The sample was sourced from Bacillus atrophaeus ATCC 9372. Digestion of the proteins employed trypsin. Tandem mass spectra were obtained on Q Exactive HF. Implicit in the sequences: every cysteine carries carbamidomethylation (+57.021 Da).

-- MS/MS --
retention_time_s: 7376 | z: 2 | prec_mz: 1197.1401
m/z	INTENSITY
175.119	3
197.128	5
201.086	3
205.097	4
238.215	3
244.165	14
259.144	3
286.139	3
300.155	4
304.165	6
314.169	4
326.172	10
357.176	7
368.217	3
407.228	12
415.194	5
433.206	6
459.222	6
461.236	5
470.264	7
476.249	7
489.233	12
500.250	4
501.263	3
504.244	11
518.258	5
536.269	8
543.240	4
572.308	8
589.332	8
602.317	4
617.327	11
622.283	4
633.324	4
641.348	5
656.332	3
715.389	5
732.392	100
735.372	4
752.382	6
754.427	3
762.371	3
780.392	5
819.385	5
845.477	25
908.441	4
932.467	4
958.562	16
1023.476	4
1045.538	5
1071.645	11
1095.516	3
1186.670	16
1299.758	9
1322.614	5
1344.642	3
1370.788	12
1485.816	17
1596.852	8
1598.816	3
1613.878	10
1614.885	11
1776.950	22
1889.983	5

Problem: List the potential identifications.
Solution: FGVEALYQDALDILLPVEYPK [99%]

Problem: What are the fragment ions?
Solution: y2+ = 244.165 | y3+ = 407.228 | y4+ = 536.269 | y6+ = 732.392 | y7+ = 845.477 | y8+ = 958.562 | y9+ = 1071.645 | y10+ = 1186.670 | y11+ = 1299.758 | y12+ = 1370.788 | y13+ = 1485.816 | y14+ = 1613.878 | y15+ = 1776.950 | b2+ = 205.097 | b3+ = 304.165 | b4+ = 433.206 | b5+ = 504.244 | b6+ = 617.327 | b7+ = 780.392 | b8+ = 908.441 | b9+ = 1023.476 | b12+ = 1322.614 | y4-H2O+ = 518.258 | y14-NH3+ = 1596.852 | b4-H2O+ = 415.194 | a5+ = 476.249 | a6+ = 589.332 | int PV = 197.128 | int EA = 201.086 | int GVE = 286.139 | int VEA = 300.155 | int EAL = 314.169 | int PVE = 326.172 | int GVEA = 357.176 | int PVEY = 489.233 | y14+ isotope = 1614.885

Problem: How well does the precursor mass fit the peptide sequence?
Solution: Against the calculated m/z of 1197.1356, the error is +3.8 ppm.

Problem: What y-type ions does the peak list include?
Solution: y2, y3, y4, y6, y7, y8, y9, y10, y11, y12, y13, y14 and y15.